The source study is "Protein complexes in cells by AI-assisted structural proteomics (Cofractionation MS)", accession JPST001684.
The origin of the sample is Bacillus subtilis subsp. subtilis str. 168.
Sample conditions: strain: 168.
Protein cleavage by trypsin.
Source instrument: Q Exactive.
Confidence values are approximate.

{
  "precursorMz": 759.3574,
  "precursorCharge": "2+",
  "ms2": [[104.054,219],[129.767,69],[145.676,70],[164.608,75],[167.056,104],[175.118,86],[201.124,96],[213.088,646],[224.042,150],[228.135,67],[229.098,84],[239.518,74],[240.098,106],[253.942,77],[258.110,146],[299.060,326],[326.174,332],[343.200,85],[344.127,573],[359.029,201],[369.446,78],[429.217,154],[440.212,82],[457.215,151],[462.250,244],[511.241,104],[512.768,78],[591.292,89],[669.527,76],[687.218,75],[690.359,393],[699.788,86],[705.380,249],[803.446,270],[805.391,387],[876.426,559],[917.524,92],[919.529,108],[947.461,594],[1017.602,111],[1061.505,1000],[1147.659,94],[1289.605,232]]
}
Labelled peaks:
m/z 1061.505: y10
m/z 213.088: internal PD
m/z 947.461: y9
m/z 344.127: b3
m/z 876.426: y8
m/z 690.359: y6
m/z 805.391: y7
m/z 326.174: internal PDL
m/z 1289.605: y12
m/z 104.054: immonium M
m/z 429.217: a4
m/z 457.215: b4
m/z 258.110: internal AAD
m/z 591.292: y5
m/z 175.118: y1
m/z 229.098: b2
m/z 440.212: internal PDLN
m/z 228.135: internal LN
Candidates:
1. MPDLNAADVE[+14.0157]AAMR 0.55
2. MPDLNAADVEAAMR[+14.0157] 0.15
3. something unlisted 0.30
Precursor neutral mass: 1516.700 Da